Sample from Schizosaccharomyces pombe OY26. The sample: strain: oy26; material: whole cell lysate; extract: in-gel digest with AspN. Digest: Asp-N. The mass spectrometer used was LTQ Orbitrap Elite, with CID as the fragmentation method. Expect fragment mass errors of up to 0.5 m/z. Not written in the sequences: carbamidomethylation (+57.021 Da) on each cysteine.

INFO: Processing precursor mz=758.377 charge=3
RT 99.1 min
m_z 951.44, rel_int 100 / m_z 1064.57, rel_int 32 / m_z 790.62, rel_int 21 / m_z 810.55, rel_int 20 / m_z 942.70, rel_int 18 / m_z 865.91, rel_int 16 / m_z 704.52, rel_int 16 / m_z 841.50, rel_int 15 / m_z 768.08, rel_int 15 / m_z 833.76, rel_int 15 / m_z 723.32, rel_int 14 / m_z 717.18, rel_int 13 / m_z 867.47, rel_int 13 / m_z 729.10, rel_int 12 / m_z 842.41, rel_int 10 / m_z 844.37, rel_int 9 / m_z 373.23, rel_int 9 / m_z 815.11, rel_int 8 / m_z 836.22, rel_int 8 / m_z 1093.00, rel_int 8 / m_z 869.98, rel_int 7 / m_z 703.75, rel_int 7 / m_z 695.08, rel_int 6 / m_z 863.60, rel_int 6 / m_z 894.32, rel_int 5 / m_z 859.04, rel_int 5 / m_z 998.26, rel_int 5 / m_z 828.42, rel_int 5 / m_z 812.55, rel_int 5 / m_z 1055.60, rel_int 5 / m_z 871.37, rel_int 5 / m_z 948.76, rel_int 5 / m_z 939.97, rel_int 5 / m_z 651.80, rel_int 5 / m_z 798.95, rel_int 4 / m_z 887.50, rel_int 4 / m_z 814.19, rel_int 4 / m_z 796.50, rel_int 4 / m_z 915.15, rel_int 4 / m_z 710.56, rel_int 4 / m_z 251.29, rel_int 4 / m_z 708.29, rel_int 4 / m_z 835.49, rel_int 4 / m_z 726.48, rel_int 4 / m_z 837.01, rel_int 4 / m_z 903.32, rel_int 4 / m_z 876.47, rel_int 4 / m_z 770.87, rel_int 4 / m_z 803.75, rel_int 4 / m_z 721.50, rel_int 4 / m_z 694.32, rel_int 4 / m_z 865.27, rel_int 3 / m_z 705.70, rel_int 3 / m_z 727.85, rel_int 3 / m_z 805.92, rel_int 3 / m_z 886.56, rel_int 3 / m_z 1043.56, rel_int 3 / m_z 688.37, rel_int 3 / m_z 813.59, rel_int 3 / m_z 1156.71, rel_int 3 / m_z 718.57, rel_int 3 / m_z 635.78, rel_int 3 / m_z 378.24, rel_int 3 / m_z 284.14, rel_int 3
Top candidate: DYVLKYKDYLMTPVGNPEGA, probable
PTMs: none
Matched intensity: 36%
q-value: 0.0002
Protein: Fructose-bisphosphate aldolase (fba1, P36580)
Residues: 301-320
Taxon: Schizosaccharomyces pombe
Observed mass: 2272.109 Da
Residues the ladder does not order: D1-Y2, L4-M11, T12-V14, G15-N16, P17-G19
What each peak is: {"373.23": "y4", "378.24": "b3", "717.18": "b11^2", "723.32": "y8-17", "729.10": "b19^3", "841.50": "y9", "842.41": "y9 isotope", "865.91": "b14^2", "951.44": "b16^2", "998.26": "y18^2"}